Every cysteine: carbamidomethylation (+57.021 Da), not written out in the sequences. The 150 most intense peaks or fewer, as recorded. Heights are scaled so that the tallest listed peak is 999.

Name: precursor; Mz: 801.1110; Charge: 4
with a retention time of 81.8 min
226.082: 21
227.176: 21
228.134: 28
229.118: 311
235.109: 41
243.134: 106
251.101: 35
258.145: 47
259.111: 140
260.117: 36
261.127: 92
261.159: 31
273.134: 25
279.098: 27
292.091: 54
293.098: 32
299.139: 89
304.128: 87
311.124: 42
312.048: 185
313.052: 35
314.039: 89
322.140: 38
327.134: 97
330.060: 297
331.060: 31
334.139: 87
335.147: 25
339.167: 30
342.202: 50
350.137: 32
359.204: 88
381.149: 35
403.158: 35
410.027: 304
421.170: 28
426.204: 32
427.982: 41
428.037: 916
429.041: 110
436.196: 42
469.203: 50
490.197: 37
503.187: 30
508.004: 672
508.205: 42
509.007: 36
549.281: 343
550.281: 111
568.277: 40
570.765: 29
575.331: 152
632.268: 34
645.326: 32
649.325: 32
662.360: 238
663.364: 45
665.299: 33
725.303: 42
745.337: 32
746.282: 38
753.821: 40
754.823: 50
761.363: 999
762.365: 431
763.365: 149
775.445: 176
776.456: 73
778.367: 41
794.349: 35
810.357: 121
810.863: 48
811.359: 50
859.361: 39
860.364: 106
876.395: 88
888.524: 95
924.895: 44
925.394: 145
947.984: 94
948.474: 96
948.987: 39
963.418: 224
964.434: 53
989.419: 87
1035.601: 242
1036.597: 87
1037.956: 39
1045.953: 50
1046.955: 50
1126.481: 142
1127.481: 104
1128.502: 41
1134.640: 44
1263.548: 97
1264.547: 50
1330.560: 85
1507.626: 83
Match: DLISSFADYVLENDLGGEHYSDPDLTCR - 99%
Elemental formula: C138H205N35O51S
Calculated monoisotopic mass: 3200.4244 Da
Precursor error: -3.0 ppm
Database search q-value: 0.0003
Observed mass: 3200.415 Da
Labelled peaks: int LGG at 228.13 | b2 at 229.12 | int SSF-H2O at 304.13 | int SSF at 322.14 | int FAD at 334.14 | y2 at 335.15 | b3 at 342.20 | int ADY at 350.14 | int GGEH at 381.15 | int SFAD at 421.17 | y3 at 436.20 | int DLTC at 490.20 | int HYSD at 503.19 | y4 at 549.28 | y4 13C at 550.28 | y10++ at 632.27 | b6-H2O at 645.33 | y12++ at 725.30 | y13++ at 753.82 | y6 at 761.36 | y6 13C at 762.37 | y6 13C2 at 763.37 | y14++ at 810.36 | y14++ 13C at 810.86 | y14++ 13C2 at 811.36 | y7-NH3 at 859.36 | y7 at 876.40 | y16++ at 924.90 | y8 at 963.42 | y17++ at 989.42 | y18++ at 1045.95 | y9 at 1126.48 | y9 13C at 1127.48 | y10 at 1263.55 | y10 13C at 1264.55

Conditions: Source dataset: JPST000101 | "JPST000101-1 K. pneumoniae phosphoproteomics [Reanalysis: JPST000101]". This sample is of Klebsiella pneumoniae origin. Bacterial proteins digested, phosphopeptides enriched, analysed by LC-MS/MS on a TripleTOF 5600. The sample: extract: phosphopeptide enrichment. Proteolysis was carried out with trypsin. Instrument of acquisition: TripleTOF 5600.